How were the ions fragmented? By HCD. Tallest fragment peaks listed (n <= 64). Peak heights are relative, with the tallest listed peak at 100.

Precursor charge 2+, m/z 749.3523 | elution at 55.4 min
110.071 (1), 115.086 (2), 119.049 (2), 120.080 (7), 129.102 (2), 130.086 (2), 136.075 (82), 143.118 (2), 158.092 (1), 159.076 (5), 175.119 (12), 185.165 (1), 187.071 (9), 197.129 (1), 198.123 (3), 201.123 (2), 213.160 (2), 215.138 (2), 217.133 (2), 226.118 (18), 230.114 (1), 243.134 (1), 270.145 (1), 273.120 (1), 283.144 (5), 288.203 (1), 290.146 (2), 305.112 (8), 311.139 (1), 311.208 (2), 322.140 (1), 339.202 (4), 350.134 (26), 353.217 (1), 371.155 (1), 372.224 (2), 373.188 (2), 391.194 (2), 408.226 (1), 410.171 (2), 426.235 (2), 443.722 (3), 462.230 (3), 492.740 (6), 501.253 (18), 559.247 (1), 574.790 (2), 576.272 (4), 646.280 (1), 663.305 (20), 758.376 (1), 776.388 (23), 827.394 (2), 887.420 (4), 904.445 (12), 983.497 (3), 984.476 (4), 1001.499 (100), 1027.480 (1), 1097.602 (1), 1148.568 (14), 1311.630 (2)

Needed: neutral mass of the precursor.
First m/z − 1.00728, then × 2: 1496.690 Da.

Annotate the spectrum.
120.080  Imm-F
136.075  Imm-Y
158.092  y1-NH3
159.076  a2
175.119  y1
187.071  b2
198.123  internal PQ-CO
201.123  internal IS
226.118  internal PQ
273.120  y2-NH3
283.144  internal YF-CO
290.146  y2
311.139  internal YF
322.140  a3
339.202  internal PQI
350.134  b3
373.188  internal FPQ
391.194  y3
426.235  internal PQIS
443.722  y8-H2O²⁺
462.230  y4
492.740  y9-NH3²⁺
501.253  y9²⁺
559.247  y5-NH3
574.790  y10²⁺
576.272  y5
646.280  y6-NH3
663.305  y6
758.376  y7-H2O
776.388  y7
887.420  y8-NH3
904.445  y8
983.497  y9-H2O
984.476  y9-NH3
1001.499  y9
1148.568  y10
1311.630  y11

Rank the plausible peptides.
{"DAYFPQISNATDR": "99%"}

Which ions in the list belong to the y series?
y1, y2, y3, y4, y5, y6, y7, y8, y9, y10 and y11.

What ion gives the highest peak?
You are looking at y9 at m/z 1001.499, which corresponds to the last 9 residues (PQISNATDR), charge 1+.